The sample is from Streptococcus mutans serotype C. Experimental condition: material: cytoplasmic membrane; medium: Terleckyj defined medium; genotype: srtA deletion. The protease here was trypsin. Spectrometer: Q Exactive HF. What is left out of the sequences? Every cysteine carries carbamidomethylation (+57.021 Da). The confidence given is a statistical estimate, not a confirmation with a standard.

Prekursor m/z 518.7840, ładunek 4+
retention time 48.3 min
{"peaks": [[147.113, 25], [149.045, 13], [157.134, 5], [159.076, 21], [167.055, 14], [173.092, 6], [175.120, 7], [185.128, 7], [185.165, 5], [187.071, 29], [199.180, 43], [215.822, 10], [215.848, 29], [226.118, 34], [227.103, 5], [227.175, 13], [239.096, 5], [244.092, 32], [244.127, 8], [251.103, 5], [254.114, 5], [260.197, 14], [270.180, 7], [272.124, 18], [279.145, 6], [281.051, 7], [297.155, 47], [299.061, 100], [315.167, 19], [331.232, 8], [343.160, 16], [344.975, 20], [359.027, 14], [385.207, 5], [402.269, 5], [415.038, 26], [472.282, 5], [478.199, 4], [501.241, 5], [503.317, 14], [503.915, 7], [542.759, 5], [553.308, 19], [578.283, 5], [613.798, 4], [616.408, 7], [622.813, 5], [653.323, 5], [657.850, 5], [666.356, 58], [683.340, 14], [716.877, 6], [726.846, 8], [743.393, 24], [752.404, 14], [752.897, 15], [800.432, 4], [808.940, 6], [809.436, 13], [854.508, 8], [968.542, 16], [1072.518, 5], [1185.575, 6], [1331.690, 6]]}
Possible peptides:
1. ADGVIIATPEHNHTITAALK (99%)
Modifications: none | Elemental formula: C91H150N26O29 | Theoretical neutral mass: 2071.1062 Da | Backbone bonds with an ion: 16 of 19 | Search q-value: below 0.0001 | Protein match: NAD(P)H-dependent oxidoreductase (IGS65_002795, A0AAX1K3Y3) | Location: 66-85 | Species: Streptococcus mutans | Neutral mass: 2071.107 Da
Fragment matches: y1 (147.11) | a2 (159.08) | b2 (187.07) | TAA-18 internal (226.12) | b3 (244.09) | TAA internal (244.13) | y2 (260.20) | GVI internal (270.18) | DGV internal (272.12) | a4 (315.17) | y3 (331.23) | b4 (343.16) | DGVI internal (385.21) | y4 (402.27) | PEHN internal (478.20) | y5 (503.32) | y10^2 (553.31) | y6 (616.41) | y12-17^2 (657.85) | y12^2 (666.36) | y13^2 (716.88) | y14-18^2 (743.39) | y14^2 (752.40) | y15-17^2 (800.43) | y15^2 (808.94) | y8 (854.51) | y9 (968.54) | y12 (1331.69)